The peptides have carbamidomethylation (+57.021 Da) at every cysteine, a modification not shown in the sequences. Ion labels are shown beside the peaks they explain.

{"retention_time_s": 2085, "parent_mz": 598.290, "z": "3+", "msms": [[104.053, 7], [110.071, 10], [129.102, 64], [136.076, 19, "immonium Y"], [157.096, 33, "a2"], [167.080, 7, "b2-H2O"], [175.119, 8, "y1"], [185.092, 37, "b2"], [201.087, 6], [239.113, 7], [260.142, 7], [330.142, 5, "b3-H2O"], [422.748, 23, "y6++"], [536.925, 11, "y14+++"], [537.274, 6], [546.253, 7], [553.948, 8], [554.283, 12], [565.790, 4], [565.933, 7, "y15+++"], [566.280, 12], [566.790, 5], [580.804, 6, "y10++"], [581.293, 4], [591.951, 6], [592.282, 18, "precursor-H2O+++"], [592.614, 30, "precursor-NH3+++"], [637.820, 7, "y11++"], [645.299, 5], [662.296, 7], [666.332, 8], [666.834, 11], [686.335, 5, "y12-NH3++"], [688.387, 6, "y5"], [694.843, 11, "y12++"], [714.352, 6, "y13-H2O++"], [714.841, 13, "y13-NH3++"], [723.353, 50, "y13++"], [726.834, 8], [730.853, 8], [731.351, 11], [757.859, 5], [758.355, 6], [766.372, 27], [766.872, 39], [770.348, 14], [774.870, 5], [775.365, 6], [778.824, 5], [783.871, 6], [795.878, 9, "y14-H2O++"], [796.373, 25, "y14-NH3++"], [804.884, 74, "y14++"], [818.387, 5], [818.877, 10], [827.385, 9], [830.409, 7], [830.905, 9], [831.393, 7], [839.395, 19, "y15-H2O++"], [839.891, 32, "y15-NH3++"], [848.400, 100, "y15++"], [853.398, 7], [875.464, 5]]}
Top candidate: PSYGNNSGGDRPYRPR
Confidence in the match: 0.99
Elemental formula: C75H113N27O25
Theoretical neutral mass: 1791.8401 Da
Cleavages seen: 9 of 15
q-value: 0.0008
Measured neutral mass: 1791.848 Da
Order not shown by the fragments: S7-D10, P12-P15

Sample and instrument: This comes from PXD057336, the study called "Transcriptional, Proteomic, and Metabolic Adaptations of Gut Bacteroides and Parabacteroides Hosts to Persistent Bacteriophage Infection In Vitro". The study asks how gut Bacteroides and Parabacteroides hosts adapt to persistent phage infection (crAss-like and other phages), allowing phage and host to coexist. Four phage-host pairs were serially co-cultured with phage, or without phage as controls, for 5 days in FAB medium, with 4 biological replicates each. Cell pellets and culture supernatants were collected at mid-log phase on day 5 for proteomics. The peptides come from proteins digested with trypsin. Fragment spectra were generated by HCD and measured on Orbitrap Exploris 480.